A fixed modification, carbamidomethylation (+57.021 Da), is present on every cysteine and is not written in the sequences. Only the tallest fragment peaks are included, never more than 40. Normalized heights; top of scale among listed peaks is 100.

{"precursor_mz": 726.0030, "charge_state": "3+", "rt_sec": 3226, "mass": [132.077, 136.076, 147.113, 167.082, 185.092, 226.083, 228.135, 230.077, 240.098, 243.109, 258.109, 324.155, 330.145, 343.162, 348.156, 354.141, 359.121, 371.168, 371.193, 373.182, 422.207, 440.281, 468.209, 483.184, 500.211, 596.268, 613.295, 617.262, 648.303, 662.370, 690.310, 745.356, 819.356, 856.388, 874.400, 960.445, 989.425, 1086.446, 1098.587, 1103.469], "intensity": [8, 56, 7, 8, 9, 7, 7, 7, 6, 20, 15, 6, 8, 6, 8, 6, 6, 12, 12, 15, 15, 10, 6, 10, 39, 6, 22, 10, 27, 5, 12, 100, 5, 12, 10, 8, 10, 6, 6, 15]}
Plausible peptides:
- NQQEIPSYLNDEPPEGSMK (confidence 0.99)
Theoretical neutral mass: 2174.9790 Da
Precursor error: +3.7 ppm
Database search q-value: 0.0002
Protein: Transmembrane protein 263 (TMEM263, Q8WUH6)
Stretches of unproven order: N1-Q2, P6-S7, P14-E15, G16-M18
Annotated peaks: [(136.076, "Imm-Y"), (147.113, "y1"), (167.082, "PS-H2O internal"), (185.092, "PS internal"), (226.083, "b2-NH3"), (228.135, "LN internal"), (230.077, "ND internal"), (240.098, "QE-H2O internal"), (243.109, "b2"), (258.109, "QE internal"), (324.155, "EPP internal"), (343.162, "LND internal"), (348.156, "y3-NH3"), (354.141, "b3-NH3"), (359.121, "NDE internal"), (371.168, "b3"), (371.193, "QEI internal"), (373.182, "y7++"), (422.207, "y4"), (468.209, "PPEGS internal"), (483.184, "b4-NH3"), (500.211, "b4"), (596.268, "b5-NH3"), (613.295, "b5"), (648.303, "y6"), (690.310, "y12++"), (745.356, "y7"), (856.388, "y8-H2O"), (874.400, "y8"), (960.445, "b8"), (989.425, "y9"), (1086.446, "y10-NH3"), (1103.469, "y10")]

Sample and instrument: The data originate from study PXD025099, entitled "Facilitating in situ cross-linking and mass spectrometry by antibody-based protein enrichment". Species: Homo sapiens. Recorded for this sample: treatment: no cross-linker; extract: anti-CCT antibody immunoprecipitation. The digest was prepared with trypsin. Fragmentation by HCD; spectra measured on Q Exactive HF.